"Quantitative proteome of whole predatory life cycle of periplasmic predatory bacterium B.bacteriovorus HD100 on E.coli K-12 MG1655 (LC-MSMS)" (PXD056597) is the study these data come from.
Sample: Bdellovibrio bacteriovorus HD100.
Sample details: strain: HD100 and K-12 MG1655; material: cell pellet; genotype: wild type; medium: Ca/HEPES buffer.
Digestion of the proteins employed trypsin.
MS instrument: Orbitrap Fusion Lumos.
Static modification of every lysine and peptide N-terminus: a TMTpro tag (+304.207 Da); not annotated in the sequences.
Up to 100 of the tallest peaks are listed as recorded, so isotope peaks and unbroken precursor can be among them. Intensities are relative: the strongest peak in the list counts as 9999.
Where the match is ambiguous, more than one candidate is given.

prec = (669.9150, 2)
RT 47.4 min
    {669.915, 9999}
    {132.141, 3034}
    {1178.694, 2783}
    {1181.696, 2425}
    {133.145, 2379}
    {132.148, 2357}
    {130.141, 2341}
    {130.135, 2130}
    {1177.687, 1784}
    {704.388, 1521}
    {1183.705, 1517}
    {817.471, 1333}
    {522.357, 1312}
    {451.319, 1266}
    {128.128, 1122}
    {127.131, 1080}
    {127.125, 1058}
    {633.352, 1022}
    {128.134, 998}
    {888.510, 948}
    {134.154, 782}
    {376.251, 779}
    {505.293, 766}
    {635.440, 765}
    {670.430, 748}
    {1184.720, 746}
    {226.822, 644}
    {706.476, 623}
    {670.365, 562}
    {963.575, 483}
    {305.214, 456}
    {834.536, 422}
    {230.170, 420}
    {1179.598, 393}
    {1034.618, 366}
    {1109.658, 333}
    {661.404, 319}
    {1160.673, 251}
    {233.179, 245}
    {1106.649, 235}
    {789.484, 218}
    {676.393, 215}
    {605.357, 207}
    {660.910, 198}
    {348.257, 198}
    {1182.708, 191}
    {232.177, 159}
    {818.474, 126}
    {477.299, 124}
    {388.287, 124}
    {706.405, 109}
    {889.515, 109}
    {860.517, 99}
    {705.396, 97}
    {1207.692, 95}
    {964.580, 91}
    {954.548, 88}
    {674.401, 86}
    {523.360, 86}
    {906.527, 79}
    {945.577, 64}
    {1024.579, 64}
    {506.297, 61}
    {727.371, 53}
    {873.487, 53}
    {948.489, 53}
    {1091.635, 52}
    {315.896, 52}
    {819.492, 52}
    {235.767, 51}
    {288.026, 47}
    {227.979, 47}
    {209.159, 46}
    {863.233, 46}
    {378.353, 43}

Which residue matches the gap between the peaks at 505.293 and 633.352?
The peaks are 128.059 apart, matching glutamine (Q) with residue mass 128.059.

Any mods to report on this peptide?
No, there is none to report.

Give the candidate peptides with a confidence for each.
AEQALAK
Certainty: 99%
Alternative assignments: -

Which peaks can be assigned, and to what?
parent 2+ at 669.915, tag reporter at 132.141, tag reporter at 133.145, tag reporter at 132.148, tag reporter at 130.141, tag reporter at 130.135, b4 at 704.388, b5 at 817.471, y2 at 522.357, y1 at 451.319, tag reporter at 128.128, tag reporter at 127.131, tag reporter at 127.125, b3 at 633.352, tag reporter at 128.134, b6 at 888.510, tag reporter at 134.154, b1 at 376.251, b2 at 505.293, y3 at 635.440, y4 at 706.476, y6 at 963.575, cleaved tag at 305.214, y5 at 834.536, parent-NH3 2+ at 661.404, a4 at 676.393, a3 at 605.357, parent-H2O 2+ at 660.910, a1 at 348.257, b5 M+1 at 818.474, a2 at 477.299, b6 M+1 at 889.515, a6 at 860.517, b4 M+1 at 705.396, y6 M+1 at 964.580, y2 M+1 at 523.360, b2 M+1 at 506.297

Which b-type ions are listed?
b1, b2, b3, b4, b5 and b6.